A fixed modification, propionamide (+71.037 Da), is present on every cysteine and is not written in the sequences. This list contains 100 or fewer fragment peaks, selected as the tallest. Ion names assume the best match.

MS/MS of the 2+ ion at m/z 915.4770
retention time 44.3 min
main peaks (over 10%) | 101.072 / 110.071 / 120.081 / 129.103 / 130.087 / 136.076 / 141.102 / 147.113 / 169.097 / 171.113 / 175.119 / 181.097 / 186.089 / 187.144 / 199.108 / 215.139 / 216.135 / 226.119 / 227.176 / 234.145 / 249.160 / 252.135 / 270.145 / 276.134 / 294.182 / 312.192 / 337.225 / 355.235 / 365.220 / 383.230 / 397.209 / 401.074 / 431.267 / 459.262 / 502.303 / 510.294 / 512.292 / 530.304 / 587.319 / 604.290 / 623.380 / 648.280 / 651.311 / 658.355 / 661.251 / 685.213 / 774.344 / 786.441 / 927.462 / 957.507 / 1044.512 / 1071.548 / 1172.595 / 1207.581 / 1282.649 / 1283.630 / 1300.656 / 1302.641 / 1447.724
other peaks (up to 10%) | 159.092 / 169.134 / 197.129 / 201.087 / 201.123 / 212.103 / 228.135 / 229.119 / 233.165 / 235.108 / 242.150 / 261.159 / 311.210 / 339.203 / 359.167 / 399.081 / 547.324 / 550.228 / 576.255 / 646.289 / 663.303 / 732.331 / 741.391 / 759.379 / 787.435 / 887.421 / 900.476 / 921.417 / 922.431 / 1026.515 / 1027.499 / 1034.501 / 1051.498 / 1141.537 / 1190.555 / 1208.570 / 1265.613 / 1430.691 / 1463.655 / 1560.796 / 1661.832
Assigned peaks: 147.113 = y(1) +K, 234.145 = y(2) +S, 397.209 = y(3) +Y, 510.294 = y(4) +L, 623.380 = y(5) +L, 786.441 = y(6) +Y, 900.476 = y(7) +N, 957.507 = y(8) +G, 1071.548 = y(9) +N, 1172.595 = y(10) +T, 1300.656 = y(11) +Q, 1447.724 = y(12) +F, 1560.796 = y(13) +L, 169.097 = b(2) +AP, 270.145 = b(3) +T, 383.230 = b(4) +L, 530.304 = b(5) +F, 658.355 = b(6) +Q, 1044.512 = b(10), 1207.581 = b(11) +Y, 129.103 = y(1)-H2O, 130.087 = y(1)-NH3, 216.135 = y(2)-H2O, 1282.649 = y(11)-H2O, 1283.630 = y(11)-NH3, 1430.691 = y(12)-NH3, 252.135 = b(3)-H2O, 365.220 = b(4)-H2O, 512.292 = b(5)-H2O, 741.391 = b(7)-H2O, 1190.555 = b(11)-NH3, 1302.641 = b(12)-H2O, 141.102 = a(2), 242.150 = a(3), 355.235 = a(4), 502.303 = a(5), 171.113 = internal-PT-CO, 181.097 = internal-PT-H2O, 187.144 = internal-TL-CO, 197.129 = internal-TL-H2O, 199.108 = internal-PT, 215.139 = internal-TL, 227.176 = internal-LL, 233.165 = internal-LF-CO, 261.159 = internal-LF, 276.134 = internal-FQ, 294.182 = internal-PTL-H2O, 312.192 = internal-PTL, 459.262 = internal-PTLF, 587.319 = internal-PTLFQ, 101.072 = immonium Q, 120.081 = immonium F, 136.076 = immonium Y
Hits: {"APTLFQTNGNYLLYSK": "confident"}
Mods: none
Molecular formula: C85H128N20O25
Theoretical neutral mass: 1828.9359 Da
Bond coverage: 14 of 15
Measured neutral mass: 1828.939 Da

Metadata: For digestion, trypsin was used. Measurements were performed with Q Exactive as the instrument.